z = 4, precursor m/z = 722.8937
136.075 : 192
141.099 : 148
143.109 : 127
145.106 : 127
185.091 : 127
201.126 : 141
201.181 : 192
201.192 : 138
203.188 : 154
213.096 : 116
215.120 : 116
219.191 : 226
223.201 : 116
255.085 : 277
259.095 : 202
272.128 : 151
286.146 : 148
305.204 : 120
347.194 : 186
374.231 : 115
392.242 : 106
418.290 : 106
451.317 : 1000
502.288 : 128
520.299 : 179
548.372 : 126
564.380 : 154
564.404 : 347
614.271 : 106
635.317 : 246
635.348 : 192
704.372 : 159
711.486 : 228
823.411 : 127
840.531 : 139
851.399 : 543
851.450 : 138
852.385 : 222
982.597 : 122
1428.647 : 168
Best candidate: (+304.21)-SQDSEVGDGTTTVVLLAAEFLK(+304.21) (confidence 90%)
Calculated mass: 2887.5640 Da
Precursor error: -6.3 ppm
Explained intensity: 33%
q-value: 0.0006
Peak labels:
136.075 : 192 (n/a)
141.099 : 148 (n/a)
143.109 : 127 (n/a)
145.106 : 127 (n/a)
185.091 : 127 (n/a)
201.126 : 141 (n/a)
201.181 : 192 (n/a)
201.192 : 138 (n/a)
203.188 : 154 (n/a)
213.096 : 116 (n/a)
215.120 : 116 (n/a)
219.191 : 226 (n/a)
223.201 : 116 (n/a)
255.085 : 277 (n/a)
259.095 : 202 (n/a)
272.128 : 151 (n/a)
286.146 : 148 (n/a)
305.204 : 120 (n/a)
347.194 : 186 (n/a)
374.231 : 115 (n/a)
392.242 : 106 (b1)
418.290 : 106 (n/a)
451.317 : 1000 (y1)
502.288 : 128 (b2-H2O)
520.299 : 179 (b2)
548.372 : 126 (n/a)
564.380 : 154 (n/a)
564.404 : 347 (y2)
614.271 : 106 (n/a)
635.317 : 246 (n/a)
635.348 : 192 (n/a)
704.372 : 159 (n/a)
711.486 : 228 (n/a)
823.411 : 127 (a5)
840.531 : 139 (n/a)
851.399 : 543 (b5)
851.450 : 138 (n/a)
852.385 : 222 (n/a)
982.597 : 122 (y6)
1428.647 : 168 (n/a)

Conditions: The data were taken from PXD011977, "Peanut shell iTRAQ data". Organism of origin: Arachis hypogaea. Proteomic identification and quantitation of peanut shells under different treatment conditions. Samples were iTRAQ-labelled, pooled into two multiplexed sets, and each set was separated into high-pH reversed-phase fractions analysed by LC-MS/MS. The sample: run type: fraction series; material: shell; extract: high-pH reversed-phase peptide fraction; itraq channels: mixed treatment conditions. Digest: trypsin. Note that the instrument was TripleTOF 5600.